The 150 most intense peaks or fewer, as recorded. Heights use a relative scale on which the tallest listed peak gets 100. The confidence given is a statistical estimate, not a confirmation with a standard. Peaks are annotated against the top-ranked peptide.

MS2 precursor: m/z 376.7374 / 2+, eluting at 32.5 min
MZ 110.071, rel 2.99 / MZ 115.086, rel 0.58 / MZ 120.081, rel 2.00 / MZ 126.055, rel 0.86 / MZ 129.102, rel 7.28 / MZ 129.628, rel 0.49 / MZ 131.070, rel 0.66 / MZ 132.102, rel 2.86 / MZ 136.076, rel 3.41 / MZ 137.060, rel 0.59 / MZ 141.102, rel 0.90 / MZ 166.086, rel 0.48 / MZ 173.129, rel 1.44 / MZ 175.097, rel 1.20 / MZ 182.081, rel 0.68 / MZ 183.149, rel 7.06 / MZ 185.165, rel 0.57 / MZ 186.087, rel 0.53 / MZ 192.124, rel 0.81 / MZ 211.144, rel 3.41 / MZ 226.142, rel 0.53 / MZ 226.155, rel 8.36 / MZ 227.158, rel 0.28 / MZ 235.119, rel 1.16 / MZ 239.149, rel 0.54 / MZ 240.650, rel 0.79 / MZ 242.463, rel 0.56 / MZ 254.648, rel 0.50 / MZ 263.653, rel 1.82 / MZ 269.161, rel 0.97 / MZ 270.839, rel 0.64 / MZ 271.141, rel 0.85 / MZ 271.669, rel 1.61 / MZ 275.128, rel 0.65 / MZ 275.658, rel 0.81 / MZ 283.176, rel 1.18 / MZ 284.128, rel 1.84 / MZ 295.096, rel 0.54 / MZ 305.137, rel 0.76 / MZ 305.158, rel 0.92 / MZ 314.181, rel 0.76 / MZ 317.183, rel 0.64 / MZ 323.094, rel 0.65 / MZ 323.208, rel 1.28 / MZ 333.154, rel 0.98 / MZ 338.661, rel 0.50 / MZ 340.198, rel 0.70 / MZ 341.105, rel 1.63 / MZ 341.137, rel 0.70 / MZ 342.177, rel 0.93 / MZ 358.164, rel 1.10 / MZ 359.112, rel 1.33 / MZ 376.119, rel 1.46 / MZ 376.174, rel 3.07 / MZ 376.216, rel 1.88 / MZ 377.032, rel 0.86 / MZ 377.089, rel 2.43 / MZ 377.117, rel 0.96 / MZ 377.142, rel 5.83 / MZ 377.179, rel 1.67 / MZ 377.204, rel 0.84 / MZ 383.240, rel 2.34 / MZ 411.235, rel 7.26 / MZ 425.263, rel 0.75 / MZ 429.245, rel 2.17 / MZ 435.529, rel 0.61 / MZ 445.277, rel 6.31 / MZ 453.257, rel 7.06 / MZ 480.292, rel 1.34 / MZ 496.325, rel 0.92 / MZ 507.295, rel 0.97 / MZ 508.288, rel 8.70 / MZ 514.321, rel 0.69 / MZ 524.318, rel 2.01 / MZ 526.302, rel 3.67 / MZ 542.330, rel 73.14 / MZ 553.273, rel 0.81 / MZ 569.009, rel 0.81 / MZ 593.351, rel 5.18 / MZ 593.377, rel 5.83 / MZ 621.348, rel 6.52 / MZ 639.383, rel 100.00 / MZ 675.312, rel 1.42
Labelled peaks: y1 +L at 132.102, y4 +NAK at 445.277, y5 +P at 542.330, y5^2+ at 271.669, y6 +P at 639.383, b2 +IP at 211.144, a2 at 183.149, internal-NA at 186.087, internal-NAK at 314.181, internal-PNAK at 411.235, internal-PPNAK at 508.288
Matches: {"IPPNAKL": 0.40, "IPPKGGAL": 0.35}
The fragments do not clearly separate these candidates.

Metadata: Species of origin: Homo sapiens. Recorded for this sample: material: primary tumor tissue (colon); clinical group: colorectal adenocarcinoma; extract: HLA class I peptides (W6/32 immunoprecipitation). The experiment did not involve protease digestion of the sample. Instrument of acquisition: Orbitrap Ascend.